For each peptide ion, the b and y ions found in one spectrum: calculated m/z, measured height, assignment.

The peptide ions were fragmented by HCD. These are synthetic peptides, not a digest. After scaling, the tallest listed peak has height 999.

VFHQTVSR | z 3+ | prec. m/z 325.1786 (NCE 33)
175.12 490 y(1)
262.15 330 y(2)
361.22 150 y(3)
364.20 300 y(6)(2+)
462.27 490 y(4)
590.33 999 y(5)
727.38 50 y(6)

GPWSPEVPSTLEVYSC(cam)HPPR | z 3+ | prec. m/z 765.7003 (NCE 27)
155.08 170 b(2)
175.12 80 y(1)
272.17 20 y(2)
341.16 180 b(3)
369.22 200 y(3)
428.19 260 b(4)
458.71 10 y(7)(2+)
506.28 30 y(4)
508.24 20 y(8)(2+)
666.31 20 y(5)
723.35 30 y(12)(2+)
753.36 110 b(7)
771.87 519 y(13)(2+)
821.41 110 y(14)(2+)
885.93 80 y(15)(2+)
916.41 100 y(7)
934.45 999 y(16)(2+)
977.97 340 y(17)(2+)
1015.48 50 y(8)
1071.01 100 y(18)(2+)
1144.52 40 y(9)
1257.60 30 y(10)
1542.75 130 b(14)

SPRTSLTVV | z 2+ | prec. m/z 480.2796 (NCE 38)
118.09 403 y(1)
185.09 16 b(2)
217.15 210 y(2)
265.14 32 b(5)(2+)
341.19 97 b(3)
372.21 48 b(7)(2+)
442.24 64 b(4)
529.27 354 b(5)
642.36 500 b(6)
743.40 999 b(7)
842.47 145 b(8)

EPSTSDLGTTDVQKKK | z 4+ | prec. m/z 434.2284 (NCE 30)
147.11 230 y(1)
227.10 20 b(2)
275.21 120 y(2)
315.72 70 y(5)(2+)
403.30 40 y(3)
423.76 320 y(7)(2+)
474.28 280 y(8)(2+)
502.79 999 y(9)(2+)
531.36 90 y(4)
559.33 90 y(10)(2+)
616.85 30 y(11)(2+)
617.24 280 b(6)
630.43 150 y(5)
660.36 30 y(12)(2+)
745.46 150 y(6)
846.50 110 y(7)

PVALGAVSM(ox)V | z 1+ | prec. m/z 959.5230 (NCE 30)
197.13 220 b(2)
265.12 180 y(2)
268.17 619 b(3)
352.15 330 y(3)
381.25 290 b(4)
438.27 190 b(5)
451.22 80 y(4)
509.31 999 b(6)
579.28 120 y(6)
608.38 490 b(7)
692.36 80 y(7)
695.41 150 b(8)
842.44 140 b(9)

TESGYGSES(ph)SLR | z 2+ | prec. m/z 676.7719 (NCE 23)
175.12 160 y(1)
231.10 779 b(2)
288.20 150 y(2)
318.13 180 b(3)
375.15 130 b(4)
489.70 90 y(8)(2+)
518.21 110 y(9)(2+)
538.21 260 b(5)
561.73 599 y(10)(2+)
671.28 140 y(5)
758.31 190 y(6)
815.33 969 y(7)
978.39 230 y(8)
1035.41 350 y(9)
1122.45 999 y(10)

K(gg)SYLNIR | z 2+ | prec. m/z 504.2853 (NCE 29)
175.12 130 y(1)
288.20 80 y(2)
330.18 120 b(2)
402.25 240 y(3)
493.24 90 b(3)
515.33 320 y(4)
606.32 40 b(4)
678.39 979 y(5)
720.37 20 b(5)
765.43 999 y(6)
833.45 20 b(6)

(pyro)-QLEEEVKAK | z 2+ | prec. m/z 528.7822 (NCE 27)
147.11 330 y(1)
218.15 470 y(2)
225.12 549 b(2)
346.24 829 y(3)
352.20 200 y(6)(2+)
354.17 589 b(3)
416.72 539 y(7)(2+)
445.31 819 y(4)
483.21 430 b(4)
574.36 969 y(5)
612.25 589 b(5)
703.40 999 y(6)
711.32 190 b(6)
832.44 320 y(7)
910.45 310 b(8)

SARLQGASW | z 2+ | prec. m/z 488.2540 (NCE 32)
159.08 60 b(2)
205.10 979 y(1)
292.13 849 y(2)
307.17 20 b(6)(2+)
315.18 140 b(3)
386.21 20 b(8)(2+)
428.26 90 b(4)
556.32 340 b(5)
613.34 360 b(6)
684.38 999 b(7)
771.41 929 b(8)
817.43 60 y(7)

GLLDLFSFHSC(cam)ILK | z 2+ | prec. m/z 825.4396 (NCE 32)
147.11 460 y(1)
171.11 639 b(2)
260.20 340 y(2)
284.20 370 b(3)
373.28 80 y(3)
399.22 869 b(4)
452.74 30 y(7)(2+)
496.26 130 y(8)(2+)
512.31 190 b(5)
533.31 180 y(4)
559.29 20 b(10)(2+)
569.79 160 y(9)(2+)
620.34 490 y(5)
626.33 170 y(10)(2+)
639.30 30 b(11)(2+)
659.38 50 b(6)
683.84 220 y(11)(2+)
740.39 230 y(12)(2+)
746.41 50 b(7)
757.40 500 y(6)
893.48 30 b(8)
904.47 370 y(7)
991.50 999 y(8)
1030.54 70 b(9)
1117.57 40 b(10)
1138.57 959 y(9)
1251.66 280 y(10)
1277.60 70 b(11)
1366.68 370 y(11)
1390.68 110 b(12)
1479.77 90 y(12)
1503.77 60 b(13)